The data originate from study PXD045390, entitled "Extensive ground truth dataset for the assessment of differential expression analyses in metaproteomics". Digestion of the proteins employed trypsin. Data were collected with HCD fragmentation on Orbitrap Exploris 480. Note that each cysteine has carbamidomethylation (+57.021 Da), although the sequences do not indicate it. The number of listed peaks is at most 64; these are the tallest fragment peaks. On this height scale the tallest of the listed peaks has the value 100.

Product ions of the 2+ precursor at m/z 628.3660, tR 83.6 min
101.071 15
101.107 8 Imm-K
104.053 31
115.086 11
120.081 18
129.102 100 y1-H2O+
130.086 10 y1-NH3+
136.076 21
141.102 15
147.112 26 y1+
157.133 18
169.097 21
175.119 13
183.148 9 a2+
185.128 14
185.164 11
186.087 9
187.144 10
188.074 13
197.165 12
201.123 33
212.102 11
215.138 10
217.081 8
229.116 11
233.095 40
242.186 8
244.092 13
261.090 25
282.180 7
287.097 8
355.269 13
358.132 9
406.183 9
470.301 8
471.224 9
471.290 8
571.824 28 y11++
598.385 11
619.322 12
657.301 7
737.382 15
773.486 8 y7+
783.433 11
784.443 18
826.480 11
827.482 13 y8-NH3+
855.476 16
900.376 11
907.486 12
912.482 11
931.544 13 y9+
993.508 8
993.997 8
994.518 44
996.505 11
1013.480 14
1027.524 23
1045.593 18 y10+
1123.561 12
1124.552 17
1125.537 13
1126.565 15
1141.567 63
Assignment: IPNSAIEVLATK (90%)
Elemental formula: C56H98N14O18
Calculated monoisotopic mass: 1254.7184 Da
Residues the ladder does not order: S4-A5, I6-T11